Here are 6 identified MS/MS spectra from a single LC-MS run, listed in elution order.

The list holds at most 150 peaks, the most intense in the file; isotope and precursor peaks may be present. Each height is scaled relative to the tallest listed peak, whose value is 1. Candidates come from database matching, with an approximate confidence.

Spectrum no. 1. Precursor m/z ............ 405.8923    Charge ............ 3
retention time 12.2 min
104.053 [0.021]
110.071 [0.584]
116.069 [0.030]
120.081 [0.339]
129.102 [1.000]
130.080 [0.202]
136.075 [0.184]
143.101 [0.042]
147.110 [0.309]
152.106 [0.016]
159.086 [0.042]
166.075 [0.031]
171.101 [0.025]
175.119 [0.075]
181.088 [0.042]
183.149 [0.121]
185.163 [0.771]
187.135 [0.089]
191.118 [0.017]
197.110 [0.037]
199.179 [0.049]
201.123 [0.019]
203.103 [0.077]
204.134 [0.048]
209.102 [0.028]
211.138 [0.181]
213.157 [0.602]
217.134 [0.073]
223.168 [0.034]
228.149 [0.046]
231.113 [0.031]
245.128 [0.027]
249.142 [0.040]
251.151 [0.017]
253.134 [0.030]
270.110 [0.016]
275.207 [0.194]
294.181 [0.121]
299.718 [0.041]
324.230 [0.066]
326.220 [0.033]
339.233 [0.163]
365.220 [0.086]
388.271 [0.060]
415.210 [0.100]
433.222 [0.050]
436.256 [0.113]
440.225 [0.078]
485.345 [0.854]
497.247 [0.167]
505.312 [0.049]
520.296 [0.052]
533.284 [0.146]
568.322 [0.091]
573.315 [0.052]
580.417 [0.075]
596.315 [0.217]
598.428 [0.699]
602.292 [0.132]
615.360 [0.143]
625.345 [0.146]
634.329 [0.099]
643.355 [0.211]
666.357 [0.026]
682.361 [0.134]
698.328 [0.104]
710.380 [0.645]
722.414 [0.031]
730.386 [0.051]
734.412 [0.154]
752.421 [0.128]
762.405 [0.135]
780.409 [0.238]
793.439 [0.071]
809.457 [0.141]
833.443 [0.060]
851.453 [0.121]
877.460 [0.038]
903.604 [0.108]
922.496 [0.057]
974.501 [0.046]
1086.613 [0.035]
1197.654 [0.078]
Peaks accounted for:
mz,ion
129.102,y1-H2O
110.071,imm(H)
120.081,imm(F)
147.110,y1
780.409,b6
643.355,b5
625.345,b5-H2O
615.360,a5
762.405,b6-H2O
752.421,a6
294.181,y2
851.453,b7
436.256,y4
415.210,b3-H2O
365.220,y3
833.443,b7-H2O
922.496,b8
573.315,y5
433.222,b3
1086.613,y9
Best hit: EFRPLHAAFK
Confidence in the match: very high, 99%
Mass error: -0.8 ppm

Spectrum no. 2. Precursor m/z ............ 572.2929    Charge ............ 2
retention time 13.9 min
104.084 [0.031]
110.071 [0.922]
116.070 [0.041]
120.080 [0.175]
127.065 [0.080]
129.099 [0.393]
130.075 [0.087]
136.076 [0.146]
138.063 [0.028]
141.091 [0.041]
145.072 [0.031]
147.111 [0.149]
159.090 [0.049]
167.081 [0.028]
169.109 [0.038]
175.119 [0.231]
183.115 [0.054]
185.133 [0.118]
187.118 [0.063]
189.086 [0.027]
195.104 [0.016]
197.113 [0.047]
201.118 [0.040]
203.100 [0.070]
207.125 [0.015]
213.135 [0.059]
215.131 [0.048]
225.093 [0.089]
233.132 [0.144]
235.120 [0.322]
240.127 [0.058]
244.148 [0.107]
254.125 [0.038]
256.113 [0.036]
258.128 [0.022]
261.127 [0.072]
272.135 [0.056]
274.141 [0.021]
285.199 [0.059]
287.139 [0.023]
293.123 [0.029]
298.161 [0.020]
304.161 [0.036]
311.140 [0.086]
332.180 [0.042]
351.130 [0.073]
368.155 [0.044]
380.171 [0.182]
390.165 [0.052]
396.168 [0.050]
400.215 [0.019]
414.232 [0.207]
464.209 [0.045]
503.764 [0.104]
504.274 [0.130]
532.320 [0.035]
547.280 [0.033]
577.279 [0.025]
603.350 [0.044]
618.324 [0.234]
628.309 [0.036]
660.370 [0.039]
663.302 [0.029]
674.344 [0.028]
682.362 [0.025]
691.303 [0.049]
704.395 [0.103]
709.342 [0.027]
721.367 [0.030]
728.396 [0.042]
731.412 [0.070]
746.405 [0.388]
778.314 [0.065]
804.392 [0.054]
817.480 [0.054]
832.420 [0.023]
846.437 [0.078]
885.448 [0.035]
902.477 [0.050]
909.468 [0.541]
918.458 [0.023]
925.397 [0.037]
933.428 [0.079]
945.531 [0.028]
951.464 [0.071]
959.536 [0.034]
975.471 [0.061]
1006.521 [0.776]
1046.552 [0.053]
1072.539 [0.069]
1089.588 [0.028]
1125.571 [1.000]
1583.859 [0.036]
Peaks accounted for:
mz,ion
110.071,imm(H)
1006.521,y8
909.468,y7
746.405,y6
235.120,b2
175.119,y1
380.171,b3-H2O
136.076,imm(Y)
504.274,y4
503.764,y8++
951.464,b8-H2O
390.165,int. PYE
728.396,y6-H2O
304.161,y2
287.139,y2-NH3
400.215,y3-NH3
207.125,a2
Best hit: HPYELSLER
Confidence in the match: very high, 99%
Mass error: -0.7 ppm

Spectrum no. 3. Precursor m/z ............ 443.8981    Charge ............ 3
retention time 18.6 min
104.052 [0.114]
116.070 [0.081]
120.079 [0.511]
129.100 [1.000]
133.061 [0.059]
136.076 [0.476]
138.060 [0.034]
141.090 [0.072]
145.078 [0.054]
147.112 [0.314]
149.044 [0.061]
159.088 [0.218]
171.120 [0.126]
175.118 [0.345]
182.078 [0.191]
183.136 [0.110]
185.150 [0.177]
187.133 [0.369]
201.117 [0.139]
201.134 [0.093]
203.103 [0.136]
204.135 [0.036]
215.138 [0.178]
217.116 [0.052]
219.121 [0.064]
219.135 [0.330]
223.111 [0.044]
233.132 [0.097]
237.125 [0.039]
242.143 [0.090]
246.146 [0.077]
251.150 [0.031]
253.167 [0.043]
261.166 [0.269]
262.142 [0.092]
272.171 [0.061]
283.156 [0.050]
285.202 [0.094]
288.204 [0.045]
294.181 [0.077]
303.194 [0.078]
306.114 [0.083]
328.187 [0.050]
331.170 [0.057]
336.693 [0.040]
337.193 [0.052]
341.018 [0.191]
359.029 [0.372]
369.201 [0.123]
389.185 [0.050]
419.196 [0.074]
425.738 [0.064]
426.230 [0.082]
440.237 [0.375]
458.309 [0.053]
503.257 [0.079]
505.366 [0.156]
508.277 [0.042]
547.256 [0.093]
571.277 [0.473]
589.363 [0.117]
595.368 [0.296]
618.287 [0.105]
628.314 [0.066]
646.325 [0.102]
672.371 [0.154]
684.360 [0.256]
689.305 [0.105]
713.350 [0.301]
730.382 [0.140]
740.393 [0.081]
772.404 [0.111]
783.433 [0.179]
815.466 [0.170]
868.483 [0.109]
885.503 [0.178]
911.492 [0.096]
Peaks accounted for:
mz,ion
571.277,y5
440.237,y4
175.118,y1
684.360,y6
783.433,y7
369.201,y3
104.052,imm(M)
646.325,b6
911.492,y8
547.256,b5
306.114,b3
419.196,b4
628.314,b6-H2O
389.185,int. M[Oxidation]IQ
Best hit: SAM[Oxidation]IQVLMAGHR
Confidence in the match: very high, 99%
Mass error: +2.4 ppm

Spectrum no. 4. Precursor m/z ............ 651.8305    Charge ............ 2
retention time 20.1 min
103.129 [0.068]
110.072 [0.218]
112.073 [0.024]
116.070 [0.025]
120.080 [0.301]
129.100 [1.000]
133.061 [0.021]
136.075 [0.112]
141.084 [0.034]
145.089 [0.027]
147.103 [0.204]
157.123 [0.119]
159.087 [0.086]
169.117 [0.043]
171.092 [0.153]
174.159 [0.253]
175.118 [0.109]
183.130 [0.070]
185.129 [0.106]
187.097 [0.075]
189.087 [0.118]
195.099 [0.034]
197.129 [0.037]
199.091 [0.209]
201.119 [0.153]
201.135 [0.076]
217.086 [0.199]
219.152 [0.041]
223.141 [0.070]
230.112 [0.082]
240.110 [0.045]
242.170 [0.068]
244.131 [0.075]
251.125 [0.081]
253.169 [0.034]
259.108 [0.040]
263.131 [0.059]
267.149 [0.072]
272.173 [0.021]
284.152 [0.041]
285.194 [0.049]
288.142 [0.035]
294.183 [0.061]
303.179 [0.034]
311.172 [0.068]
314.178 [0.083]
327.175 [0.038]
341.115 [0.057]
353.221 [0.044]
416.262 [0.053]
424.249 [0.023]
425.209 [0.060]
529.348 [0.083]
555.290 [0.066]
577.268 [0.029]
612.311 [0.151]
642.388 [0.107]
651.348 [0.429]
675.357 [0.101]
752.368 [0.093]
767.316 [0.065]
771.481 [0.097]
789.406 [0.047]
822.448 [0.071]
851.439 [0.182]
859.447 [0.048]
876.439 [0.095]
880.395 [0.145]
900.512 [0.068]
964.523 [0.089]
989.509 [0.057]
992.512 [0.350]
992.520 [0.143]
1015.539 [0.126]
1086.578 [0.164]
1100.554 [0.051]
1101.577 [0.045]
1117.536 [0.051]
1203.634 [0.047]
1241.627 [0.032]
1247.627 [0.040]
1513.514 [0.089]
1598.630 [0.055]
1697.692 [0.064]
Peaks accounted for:
mz,ion
217.086,b2
1086.578,y9
1015.539,y8
189.087,a2
175.118,y1
771.481,y6
529.348,y4
900.512,y7
416.262,y3
303.179,y2
Best hit: SEADEEIIIQR
Confidence in the match: high, 90%
Mass error: +0.1 ppm

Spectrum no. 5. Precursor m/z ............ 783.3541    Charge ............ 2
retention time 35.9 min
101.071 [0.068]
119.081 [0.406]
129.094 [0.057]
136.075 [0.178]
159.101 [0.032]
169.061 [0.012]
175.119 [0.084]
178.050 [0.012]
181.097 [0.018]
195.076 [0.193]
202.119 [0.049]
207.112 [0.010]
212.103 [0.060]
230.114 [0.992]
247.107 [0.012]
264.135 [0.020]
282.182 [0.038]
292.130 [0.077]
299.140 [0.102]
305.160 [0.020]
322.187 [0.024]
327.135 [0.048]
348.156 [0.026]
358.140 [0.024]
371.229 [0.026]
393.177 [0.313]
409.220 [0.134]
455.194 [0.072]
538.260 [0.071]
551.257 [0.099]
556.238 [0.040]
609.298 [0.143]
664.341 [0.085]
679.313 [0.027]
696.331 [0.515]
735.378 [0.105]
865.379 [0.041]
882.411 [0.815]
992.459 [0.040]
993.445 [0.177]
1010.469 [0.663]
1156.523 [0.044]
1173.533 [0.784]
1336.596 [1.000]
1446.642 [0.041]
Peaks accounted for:
mz,ion
1336.596,y10
230.114,b2
882.411,y7
1173.533,y9
1010.469,y8
696.331,y6
393.177,b3
136.075,imm(Y)
993.445,y8-NH3
609.298,y5
409.220,y3
299.140,int. YY-CO
175.119,y1
292.130,int. QY
455.194,int. QYY
538.260,y4
101.071,imm(Q)
212.103,b2-H2O
202.119,a2
327.135,int. YY
1446.642,y11-H2O
865.379,y7-NH3
992.459,y8-H2O
556.238,b4
322.187,y2
264.135,int. QY-CO
305.160,y2-NH3
Best hit: TQYYQWSAESFR
Confidence in the match: very high, 99%
Mass error: -0.6 ppm

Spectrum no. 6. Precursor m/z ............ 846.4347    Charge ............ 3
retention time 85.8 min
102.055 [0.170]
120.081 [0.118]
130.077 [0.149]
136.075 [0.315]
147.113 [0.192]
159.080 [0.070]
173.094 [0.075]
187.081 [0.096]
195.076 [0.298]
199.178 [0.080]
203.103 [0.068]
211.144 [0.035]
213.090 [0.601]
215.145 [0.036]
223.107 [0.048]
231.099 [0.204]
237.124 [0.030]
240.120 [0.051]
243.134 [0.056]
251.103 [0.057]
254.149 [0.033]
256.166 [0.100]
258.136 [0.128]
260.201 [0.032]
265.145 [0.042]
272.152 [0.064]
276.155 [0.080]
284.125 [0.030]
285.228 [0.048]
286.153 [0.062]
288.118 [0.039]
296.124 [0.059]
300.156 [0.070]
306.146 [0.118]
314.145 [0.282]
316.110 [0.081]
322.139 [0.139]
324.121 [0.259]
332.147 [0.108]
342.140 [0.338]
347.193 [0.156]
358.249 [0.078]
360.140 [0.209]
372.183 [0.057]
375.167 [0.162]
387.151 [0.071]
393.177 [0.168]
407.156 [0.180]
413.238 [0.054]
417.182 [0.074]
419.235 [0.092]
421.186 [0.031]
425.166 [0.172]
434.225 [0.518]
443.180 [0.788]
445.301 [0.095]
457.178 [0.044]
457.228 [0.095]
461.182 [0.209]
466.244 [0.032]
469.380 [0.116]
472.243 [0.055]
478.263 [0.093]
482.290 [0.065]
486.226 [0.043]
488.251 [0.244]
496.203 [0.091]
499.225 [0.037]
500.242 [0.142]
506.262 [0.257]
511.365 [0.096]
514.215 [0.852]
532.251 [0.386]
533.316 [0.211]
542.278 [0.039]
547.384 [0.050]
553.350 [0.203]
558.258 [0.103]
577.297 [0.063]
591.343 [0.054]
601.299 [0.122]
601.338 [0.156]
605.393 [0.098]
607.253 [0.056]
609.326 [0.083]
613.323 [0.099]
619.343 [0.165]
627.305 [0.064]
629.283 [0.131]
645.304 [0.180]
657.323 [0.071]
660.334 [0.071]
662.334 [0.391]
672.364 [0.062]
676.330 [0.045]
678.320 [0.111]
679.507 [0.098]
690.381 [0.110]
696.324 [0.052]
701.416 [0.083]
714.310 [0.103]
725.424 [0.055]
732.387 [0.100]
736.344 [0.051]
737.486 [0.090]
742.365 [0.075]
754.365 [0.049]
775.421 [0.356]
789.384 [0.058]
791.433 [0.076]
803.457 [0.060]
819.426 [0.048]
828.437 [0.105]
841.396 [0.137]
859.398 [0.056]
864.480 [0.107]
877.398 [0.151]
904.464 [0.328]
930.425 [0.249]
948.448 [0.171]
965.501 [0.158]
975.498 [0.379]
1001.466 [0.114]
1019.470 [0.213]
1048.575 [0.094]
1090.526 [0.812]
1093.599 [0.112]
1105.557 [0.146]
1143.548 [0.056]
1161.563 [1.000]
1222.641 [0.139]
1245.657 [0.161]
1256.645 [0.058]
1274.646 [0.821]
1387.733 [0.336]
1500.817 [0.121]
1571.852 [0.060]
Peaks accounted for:
mz,ion
1161.563,y11
514.215,b5-H2O
1274.646,y12
1090.526,y10
443.180,b4-H2O
434.225,y4
662.334,y6
975.498,y9
775.421,y7
1387.733,y13
904.464,y8
136.075,imm(Y)
488.251,y9++
1019.470,b10-H2O
360.140,b3
231.099,b2
147.113,y1
645.304,b6
102.055,a1
393.177,int. SYAA
347.193,y3
877.398,b8-H2O
322.139,int. SYA
1500.817,y14
306.146,int. YAA
332.147,a3
256.166,int. AAL
276.155,y2
387.151,int. ADAE
300.156,int. LAD
203.103,a2
1571.852,y15
1256.645,y12-H2O
251.103,int. SY
1143.548,y11-H2O
243.134,int. EI
413.238,int. ILAD
223.107,int. SY-CO
288.118,int. SAE
Best hit: [Acetyl]-STETALSYAALILADAEIEVSAEK
Confidence in the match: very high, 99%
Mass error: +1.1 ppm

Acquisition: Digested with trypsin.